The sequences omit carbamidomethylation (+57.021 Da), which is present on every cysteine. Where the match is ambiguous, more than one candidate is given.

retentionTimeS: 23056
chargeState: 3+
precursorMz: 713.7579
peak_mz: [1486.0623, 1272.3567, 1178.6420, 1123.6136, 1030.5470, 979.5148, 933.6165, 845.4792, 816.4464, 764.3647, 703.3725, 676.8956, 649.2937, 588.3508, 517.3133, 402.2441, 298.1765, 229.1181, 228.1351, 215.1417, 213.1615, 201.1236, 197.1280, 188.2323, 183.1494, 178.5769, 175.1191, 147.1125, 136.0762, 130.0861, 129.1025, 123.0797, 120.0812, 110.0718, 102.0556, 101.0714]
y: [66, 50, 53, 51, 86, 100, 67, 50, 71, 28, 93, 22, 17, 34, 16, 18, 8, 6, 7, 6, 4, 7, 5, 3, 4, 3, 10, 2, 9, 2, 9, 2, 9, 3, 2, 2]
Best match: LPLLLGGIGVVQYIDSVVQR, probability 90%
Calculated monoisotopic mass: 2138.2463 Da
Mass error: +2.6 ppm
Bonds covered: 7 of 19
Measured neutral mass: 2138.252 Da
Order not shown by the fragments: L1-V10, V11-Q12, S16-V17, V18-Q19
Identified fragments:
101.0714 immonium Q
136.0762 immonium Y
175.1191 y1
183.1494 a2
201.1236 internal ID-CO
228.1351 internal VQ
229.1181 internal ID
402.2441 y3
588.3508 y5
703.3725 y6
816.4464 y7
933.6165 b10
979.5148 y8

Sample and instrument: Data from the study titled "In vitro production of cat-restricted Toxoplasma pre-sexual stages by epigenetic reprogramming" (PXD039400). Species in the dataset: Homo sapiens and Toxoplasma gondii RH. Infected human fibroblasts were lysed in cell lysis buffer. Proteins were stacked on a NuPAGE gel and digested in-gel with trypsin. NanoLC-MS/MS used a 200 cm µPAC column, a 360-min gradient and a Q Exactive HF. Conditions of this sample: strain: RH AP2XII-1 mAID / AP2XI-2 mAID; material: infected human foreskin fibroblast cells; genotype: AP2XII-1 and AP2XI-2 conditional double knockdown (auxin-inducible degron); treatment: indole-3-acetic acid (AP2 depletion); time: 48 h; medium: DMEM with 10% fetal bovine serum. Protein cleavage by trypsin. The instrument in this experiment was Q Exactive HF.